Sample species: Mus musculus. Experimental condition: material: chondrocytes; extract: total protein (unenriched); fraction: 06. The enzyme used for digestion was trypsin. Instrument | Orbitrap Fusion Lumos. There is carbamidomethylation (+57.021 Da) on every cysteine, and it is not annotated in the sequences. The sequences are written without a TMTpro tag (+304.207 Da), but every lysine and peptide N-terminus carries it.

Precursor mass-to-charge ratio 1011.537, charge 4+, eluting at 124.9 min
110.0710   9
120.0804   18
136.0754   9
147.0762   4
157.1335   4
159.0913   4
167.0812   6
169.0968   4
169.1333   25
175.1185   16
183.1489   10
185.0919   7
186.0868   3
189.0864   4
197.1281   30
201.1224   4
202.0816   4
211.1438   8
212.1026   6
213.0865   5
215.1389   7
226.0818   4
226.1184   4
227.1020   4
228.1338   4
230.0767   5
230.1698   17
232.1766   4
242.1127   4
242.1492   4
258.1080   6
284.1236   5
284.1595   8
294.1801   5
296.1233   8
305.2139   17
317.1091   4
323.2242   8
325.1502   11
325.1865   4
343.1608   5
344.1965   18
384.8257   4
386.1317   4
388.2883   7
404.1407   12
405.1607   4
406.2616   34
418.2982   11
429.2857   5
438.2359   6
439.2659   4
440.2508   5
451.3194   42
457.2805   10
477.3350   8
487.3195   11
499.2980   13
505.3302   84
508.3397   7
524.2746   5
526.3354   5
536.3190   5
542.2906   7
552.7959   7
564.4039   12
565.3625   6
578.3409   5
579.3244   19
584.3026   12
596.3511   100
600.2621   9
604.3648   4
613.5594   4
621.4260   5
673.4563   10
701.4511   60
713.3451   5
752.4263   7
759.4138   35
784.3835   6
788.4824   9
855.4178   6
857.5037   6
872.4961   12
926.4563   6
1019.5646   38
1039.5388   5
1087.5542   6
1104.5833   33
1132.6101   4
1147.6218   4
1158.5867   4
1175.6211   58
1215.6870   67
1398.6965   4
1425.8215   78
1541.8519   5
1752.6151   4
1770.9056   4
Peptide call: TVPVSSNDAPSGTLQEAAALTSTDPLPVFLYPPVQR, probability 90%
Chemical formula: C175[13C]7H289N43[15N]2O58; Calculated monoisotopic mass: 4042.1224 Da; Bonds covered: 14 of 35; Protein: Pogo transposable element with ZNF domain (Pogz, Q8BZH4); Residues: 696-731; Organism: Mus musculus; Residues the ladder does not order: P3-V4, S6-D8, P10-D24, P25-L26, P27-V28, P33-Q35
Peak assignments: 596.35 y5, 505.33 b2, 1425.82 y12, 1215.69 y10, 701.45 b4, 1175.62 b9, 1019.56 y8, 759.41 y6, 406.26 b1, 1104.58 b8, 197.13 internal-VP, 169.13 internal-VP-CO, 579.32 y5-NH3, 120.08 F immonium, 344.20 internal-PVF, 305.21 tag ion, 175.12 y1, 499.30 y4, 584.30 internal-PSGTLQ, 404.14 internal-SSND, 872.50 y7, 487.32 b2-H2O, 183.15 internal-PL-CO, 673.46 a4, 457.28 internal-LPVF, 600.26 internal-PVSSND, 136.08 Y immonium, 788.48 b5, 211.14 internal-PL, 284.16 internal-PVS, 477.34 a2, 215.14 internal-TL, 185.09 internal-PS, 258.11 internal-QE, 1087.55 b8-NH3, 857.50 b6-H2O, 167.08 internal-PS-H2O, 343.16 internal-PSGT, 213.09 internal-DP, 230.08 internal-ND, 294.18 internal-PPV, 284.12 internal-DAP, 405.16 internal-TSTD, 317.11 internal-SND, 325.19 internal-PVQ, 1158.59 b9-NH3, 242.15 internal-LQ, 189.09 internal-TS, 169.10 internal-AP, 202.08 internal-SN, 242.11 internal-PSG, 1147.62 a9, 228.13 internal-VQ